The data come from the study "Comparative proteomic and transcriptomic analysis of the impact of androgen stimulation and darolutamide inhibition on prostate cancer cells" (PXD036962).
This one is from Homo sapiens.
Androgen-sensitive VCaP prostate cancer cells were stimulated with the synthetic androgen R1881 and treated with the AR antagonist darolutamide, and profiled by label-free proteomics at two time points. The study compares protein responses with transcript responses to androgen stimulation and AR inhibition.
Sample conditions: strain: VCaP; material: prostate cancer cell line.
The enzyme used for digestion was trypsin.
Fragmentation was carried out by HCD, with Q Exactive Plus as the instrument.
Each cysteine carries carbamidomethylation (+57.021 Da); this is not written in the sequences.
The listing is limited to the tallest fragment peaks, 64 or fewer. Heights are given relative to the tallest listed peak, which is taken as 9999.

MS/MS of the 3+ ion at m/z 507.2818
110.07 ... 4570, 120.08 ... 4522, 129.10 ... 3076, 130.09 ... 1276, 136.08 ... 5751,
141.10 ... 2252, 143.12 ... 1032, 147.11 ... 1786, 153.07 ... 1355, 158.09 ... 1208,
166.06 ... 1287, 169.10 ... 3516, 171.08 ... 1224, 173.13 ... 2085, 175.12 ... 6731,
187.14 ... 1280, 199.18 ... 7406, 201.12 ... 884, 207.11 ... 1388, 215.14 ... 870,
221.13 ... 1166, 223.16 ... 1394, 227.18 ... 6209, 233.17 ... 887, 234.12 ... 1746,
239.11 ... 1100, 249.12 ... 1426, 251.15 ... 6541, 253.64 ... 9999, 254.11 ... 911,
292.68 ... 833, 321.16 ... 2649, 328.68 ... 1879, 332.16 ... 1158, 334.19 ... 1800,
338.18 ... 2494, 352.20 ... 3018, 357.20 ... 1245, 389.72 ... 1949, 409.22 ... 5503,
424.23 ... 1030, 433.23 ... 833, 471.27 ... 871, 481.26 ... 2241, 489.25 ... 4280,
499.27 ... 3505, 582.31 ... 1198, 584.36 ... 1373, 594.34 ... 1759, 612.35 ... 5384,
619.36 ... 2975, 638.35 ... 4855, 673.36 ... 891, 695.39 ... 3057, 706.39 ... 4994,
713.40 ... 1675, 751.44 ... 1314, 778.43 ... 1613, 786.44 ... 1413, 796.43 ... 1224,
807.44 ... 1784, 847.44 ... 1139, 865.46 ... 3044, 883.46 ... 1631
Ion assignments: [(175.12, "y1"), (338.18, "y2"), (409.22, "y3"), (253.64, "y4^2"), (619.36, "y5"), (706.39, "y6"), (807.44, "y7"), (251.15, "b2"), (352.20, "b3"), (499.27, "b4"), (612.35, "b5"), (713.40, "b6"), (357.20, "b6^2"), (673.36, "b12^2"), (158.09, "y1-NH3"), (321.16, "y2-NH3"), (489.25, "y4-NH3"), (334.19, "b3-H2O"), (481.26, "b4-H2O"), (594.34, "b5-H2O"), (695.39, "b6-H2O"), (796.43, "b7-H2O"), (883.46, "b8-H2O"), (223.16, "a2"), (471.27, "a4"), (584.36, "a5"), (141.10, "PA-CO internal"), (169.10, "PA internal"), (173.13, "SL-CO internal"), (187.14, "LT-CO internal"), (201.12, "SL internal"), (215.14, "LT internal"), (221.13, "TF-CO internal"), (239.11, "HT internal"), (249.12, "TF internal"), (332.16, "PAY internal"), (110.07, "immonium H"), (120.08, "immonium F"), (136.08, "immonium Y")]
Candidate: LHTFLTTSLPAYR
Estimated confidence: very strong
Theoretical neutral mass: 1518.8195 Da
Share of listed intensity explained: 69%
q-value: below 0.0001
Species: Homo sapiens
Precursor neutral mass: 1518.824 Da
Stretches of unproven order: L1-H2